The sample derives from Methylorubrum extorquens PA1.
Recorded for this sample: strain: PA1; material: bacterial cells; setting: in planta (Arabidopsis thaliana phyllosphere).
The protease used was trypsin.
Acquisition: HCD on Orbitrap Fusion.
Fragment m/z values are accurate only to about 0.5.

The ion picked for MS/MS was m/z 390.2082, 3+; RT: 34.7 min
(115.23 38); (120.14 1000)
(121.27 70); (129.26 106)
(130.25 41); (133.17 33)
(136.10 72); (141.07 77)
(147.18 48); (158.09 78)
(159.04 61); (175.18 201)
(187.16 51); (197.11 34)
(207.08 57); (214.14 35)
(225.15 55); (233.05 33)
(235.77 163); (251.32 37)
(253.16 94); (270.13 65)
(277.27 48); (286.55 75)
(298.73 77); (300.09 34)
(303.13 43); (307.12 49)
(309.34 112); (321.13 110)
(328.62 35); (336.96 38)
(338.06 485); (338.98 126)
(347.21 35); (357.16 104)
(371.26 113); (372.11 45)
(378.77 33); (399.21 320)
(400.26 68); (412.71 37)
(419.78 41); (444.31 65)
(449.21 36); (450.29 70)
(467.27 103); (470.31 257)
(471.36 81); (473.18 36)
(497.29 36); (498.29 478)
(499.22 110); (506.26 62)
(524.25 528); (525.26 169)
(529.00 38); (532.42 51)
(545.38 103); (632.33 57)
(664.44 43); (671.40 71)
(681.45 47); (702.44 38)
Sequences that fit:
- LREVFGEYR (99%)
PTMs: none
Elemental formula: C53H81N15O15
Calculated monoisotopic mass: 1167.6037 Da
Explained intensity: 60%
Protein: Protein meaA (KEC54_01200, A0AAX3WFR7)
Species: Methylorubrum extorquens
Measured neutral mass: 1167.603 Da
Fragment matches:
120.14 → imm(F)
136.10 → imm(Y)
158.09 → y1-17
175.18 → y1
253.16 → b2-17
270.13 → b2
321.13 → y2-17
338.06 → y2
371.26 → a3
399.21 → b3
400.26 → b3 M+1
449.21 → y3-18
467.27 → y3
498.29 → b4
499.22 → b4 M+1
524.25 → y4
525.26 → y4 M+1
671.40 → y5
702.44 → b6